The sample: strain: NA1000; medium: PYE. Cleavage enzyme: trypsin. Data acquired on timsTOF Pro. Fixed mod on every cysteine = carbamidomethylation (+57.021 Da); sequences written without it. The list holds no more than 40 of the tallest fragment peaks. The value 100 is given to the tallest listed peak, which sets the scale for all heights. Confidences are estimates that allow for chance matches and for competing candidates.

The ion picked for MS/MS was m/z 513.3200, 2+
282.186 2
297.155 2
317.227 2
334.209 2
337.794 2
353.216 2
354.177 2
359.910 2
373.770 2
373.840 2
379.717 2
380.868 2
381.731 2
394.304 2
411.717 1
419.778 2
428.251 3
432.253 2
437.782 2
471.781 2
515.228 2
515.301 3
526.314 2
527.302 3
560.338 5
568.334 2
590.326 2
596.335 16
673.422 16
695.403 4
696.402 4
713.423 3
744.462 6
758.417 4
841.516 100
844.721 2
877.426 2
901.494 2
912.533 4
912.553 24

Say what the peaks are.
{"282.186": "b3", "353.216": "b4", "381.731": "b8-H2O++", "428.251": "internal AIKD", "432.253": "y4", "560.338": "y5", "673.422": "y6", "744.462": "y7", "841.516": "y8", "912.553": "y9"}

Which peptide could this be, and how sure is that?
IAPAIKDAVK (prob. 99%)

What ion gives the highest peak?
The signal at m/z 841.516 is annotated y8: the last 8 residues (PAIKDAVK), charge 1+.

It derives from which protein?
Colicin V production protein CvpA (CCNA_01731, A0A0H3CA62), residues 164 to 173.

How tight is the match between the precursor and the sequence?
Referenced to the computed m/z of 513.3213, the error is -2.6 ppm.

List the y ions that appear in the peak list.
y4, y5, y6, y7, y8 and y9.